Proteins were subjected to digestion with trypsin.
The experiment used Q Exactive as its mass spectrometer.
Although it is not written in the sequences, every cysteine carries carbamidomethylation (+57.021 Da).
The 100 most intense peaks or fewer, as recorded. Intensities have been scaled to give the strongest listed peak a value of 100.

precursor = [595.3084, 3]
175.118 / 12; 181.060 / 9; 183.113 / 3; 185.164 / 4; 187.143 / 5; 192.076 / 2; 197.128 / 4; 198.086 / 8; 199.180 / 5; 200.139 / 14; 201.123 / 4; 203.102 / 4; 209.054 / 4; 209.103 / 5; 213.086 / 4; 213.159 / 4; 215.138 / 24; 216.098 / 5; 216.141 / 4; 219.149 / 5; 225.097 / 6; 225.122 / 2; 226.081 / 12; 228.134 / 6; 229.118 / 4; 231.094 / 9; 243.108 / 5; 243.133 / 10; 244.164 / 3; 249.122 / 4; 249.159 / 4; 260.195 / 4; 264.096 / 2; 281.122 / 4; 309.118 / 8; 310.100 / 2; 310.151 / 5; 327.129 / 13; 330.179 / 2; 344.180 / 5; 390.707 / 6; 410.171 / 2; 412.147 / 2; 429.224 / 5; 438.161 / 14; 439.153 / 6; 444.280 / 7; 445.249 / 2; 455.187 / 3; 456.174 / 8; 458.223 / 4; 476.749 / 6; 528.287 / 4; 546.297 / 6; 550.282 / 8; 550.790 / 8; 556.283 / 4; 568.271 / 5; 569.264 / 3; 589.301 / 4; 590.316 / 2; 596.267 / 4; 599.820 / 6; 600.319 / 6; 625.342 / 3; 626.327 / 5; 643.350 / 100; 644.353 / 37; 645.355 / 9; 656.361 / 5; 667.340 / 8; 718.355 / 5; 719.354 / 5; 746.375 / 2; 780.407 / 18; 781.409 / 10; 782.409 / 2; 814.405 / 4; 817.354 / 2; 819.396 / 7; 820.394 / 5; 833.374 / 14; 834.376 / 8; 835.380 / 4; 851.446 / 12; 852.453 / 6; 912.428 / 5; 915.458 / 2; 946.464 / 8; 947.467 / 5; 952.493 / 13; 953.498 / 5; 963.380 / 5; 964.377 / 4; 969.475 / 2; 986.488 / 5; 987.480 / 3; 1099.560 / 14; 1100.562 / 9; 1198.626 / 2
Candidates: {"QNTELVFTAHPTQAAR": "99%"}
PTMs: none
Theoretical neutral mass: 1782.9013 Da
Precursor error: +1.2 ppm
Share of listed intensity explained: 67%
Backbone bonds with an ion: 11 of 15
Labelled peaks: 175.118 (y1), 185.164 (int. LV-28), 198.086 (int. NT-18), 203.102 (int. TE-28), 209.103 (int. AH), 213.086 (int. TE-18), 213.159 (int. LV), 215.138 (int. EL-28), 216.098 (int. NT), 216.141 (int. EL-28 M+1), 225.097 (b2-18), 225.122 (int. EL-18), 226.081 (b2-17), 231.094 (int. TE), 243.108 (b2), 243.133 (int. EL), 249.122 (int. FT), 310.151 (int. TAH), 327.129 (b3-17), 344.180 (int. TEL), 390.707 (y7^2), 445.249 (y4), 455.187 (b4-18), 456.174 (b4-17), 458.223 (int. NTEL), 476.749 (y9^2), 528.287 (y5-18), 546.297 (y5), 550.282 (y10^2), 568.271 (b5-18), 589.301 (precursor-18^3), 599.820 (y11^2), 600.319 (y11^2 M+1), 625.342 (y6-18), 626.327 (y6-17), 643.350 (y6), 644.353 (y6 M+1), 645.355 (y6 M+2), 656.361 (y12^2), 667.340 (b6-18), 780.407 (y7), 781.409 (y7 M+1), 782.409 (y7 M+2), 814.405 (b7-18), 851.446 (y8), 852.453 (y8 M+1), 915.458 (b8-18), 952.493 (y9), 953.498 (y9 M+1), 986.488 (b9-18), 1099.560 (y10), 1100.562 (y10 M+1), 1198.626 (y11)